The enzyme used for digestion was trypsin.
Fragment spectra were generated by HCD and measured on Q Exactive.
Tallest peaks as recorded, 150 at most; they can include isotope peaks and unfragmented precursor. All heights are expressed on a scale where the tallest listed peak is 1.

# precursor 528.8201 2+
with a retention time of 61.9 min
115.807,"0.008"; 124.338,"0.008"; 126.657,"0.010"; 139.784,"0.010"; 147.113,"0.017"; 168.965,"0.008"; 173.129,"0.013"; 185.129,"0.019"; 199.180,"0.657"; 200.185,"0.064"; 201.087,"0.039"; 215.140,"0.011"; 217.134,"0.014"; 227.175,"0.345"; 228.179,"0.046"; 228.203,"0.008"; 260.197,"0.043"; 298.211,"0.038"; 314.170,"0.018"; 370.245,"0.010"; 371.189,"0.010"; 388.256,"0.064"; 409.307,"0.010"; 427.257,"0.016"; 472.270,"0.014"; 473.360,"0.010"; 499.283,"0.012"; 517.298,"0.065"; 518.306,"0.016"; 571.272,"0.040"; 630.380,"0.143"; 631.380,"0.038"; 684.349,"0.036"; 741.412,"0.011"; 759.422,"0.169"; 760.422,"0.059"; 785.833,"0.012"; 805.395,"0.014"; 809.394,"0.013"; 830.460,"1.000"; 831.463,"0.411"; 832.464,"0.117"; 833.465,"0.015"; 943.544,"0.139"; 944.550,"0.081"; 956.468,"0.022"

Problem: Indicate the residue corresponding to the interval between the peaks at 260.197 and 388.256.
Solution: Spacing 128.059 -> glutamine (Q), residue mass 128.059.

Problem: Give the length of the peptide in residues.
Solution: It has 9 residues.

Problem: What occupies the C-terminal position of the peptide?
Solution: Lysine (K)

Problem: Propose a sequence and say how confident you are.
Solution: LLAELEQLK, very strong

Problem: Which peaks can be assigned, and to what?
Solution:
147.113 y1
185.129 LA internal
199.180 a2
200.185 a2 isotope
201.087 AE internal
227.175 b2
228.179 b2 isotope
260.197 y2
298.211 b3
314.170 LAE internal
370.245 y3-H2O
371.189 LEQ internal
388.256 y3
427.257 b4
472.270 y8 2+
499.283 y4-H2O
517.298 y4
518.306 y4 isotope
630.380 y5
631.380 y5 isotope
741.412 y6-H2O
759.422 y6
760.422 y6 isotope
830.460 y7
831.463 y7 isotope
832.464 y7 2nd isotope
833.465 y7 3rd isotope
943.544 y8
944.550 y8 isotope